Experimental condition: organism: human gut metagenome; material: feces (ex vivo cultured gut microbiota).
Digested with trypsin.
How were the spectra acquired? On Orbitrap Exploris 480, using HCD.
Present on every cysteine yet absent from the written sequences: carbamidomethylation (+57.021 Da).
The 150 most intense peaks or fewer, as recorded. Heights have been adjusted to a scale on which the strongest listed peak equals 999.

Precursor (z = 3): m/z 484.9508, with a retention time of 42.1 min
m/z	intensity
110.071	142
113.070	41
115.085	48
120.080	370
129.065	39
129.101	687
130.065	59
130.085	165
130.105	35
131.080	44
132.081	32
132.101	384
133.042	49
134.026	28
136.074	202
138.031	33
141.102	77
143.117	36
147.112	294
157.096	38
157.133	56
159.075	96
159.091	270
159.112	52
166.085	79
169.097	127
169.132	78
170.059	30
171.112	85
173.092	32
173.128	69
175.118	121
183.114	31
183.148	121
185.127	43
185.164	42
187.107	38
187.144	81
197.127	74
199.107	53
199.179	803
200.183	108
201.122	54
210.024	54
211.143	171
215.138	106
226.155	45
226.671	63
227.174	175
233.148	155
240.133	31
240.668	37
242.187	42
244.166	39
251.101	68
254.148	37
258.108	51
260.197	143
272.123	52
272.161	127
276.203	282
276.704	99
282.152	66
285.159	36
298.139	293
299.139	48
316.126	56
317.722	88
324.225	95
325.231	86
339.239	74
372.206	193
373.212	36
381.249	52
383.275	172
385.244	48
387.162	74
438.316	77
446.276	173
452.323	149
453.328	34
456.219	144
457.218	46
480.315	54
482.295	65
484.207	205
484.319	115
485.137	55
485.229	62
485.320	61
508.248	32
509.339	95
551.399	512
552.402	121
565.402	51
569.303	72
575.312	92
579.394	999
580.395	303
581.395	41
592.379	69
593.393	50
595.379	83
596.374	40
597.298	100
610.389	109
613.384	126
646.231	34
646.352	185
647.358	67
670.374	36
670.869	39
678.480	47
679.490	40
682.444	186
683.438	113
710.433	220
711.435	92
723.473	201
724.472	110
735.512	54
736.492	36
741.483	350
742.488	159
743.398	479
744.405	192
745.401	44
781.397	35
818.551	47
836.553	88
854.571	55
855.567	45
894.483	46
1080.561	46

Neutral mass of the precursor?
1451.831 Da = 3 × (m/z − 1.00728).

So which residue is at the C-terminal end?
Lysine, written K.

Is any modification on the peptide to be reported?
No modifications to list.

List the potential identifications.
IIRPVMPAEWLK
Certainty: very strong

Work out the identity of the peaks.
129.101 = y1-18; 130.085 = y1-17; 130.105 = y1-18+i; 147.112 = y1; 159.091 = imm W; 199.179 = a2; 200.183 = a2+i; 227.174 = b2; 240.668 = b4^2; 242.187 = y2-18; 260.197 = y2; 298.139 = internal-PAE; 299.139 = internal-PAE+i; 372.206 = y6^2; 383.275 = b3; 387.162 = internal-AEW; 446.276 = y3; 551.399 = a5; 552.402 = a5+i; 575.312 = y4; 579.394 = b5; 580.395 = b5+i; 581.395 = b5+2i; 597.298 = internal-PAEWL; 646.352 = y5; 647.358 = y5+i; 670.374 = y11^2; 710.433 = b6; 711.435 = b6+i; 743.398 = y6; 744.405 = y6+i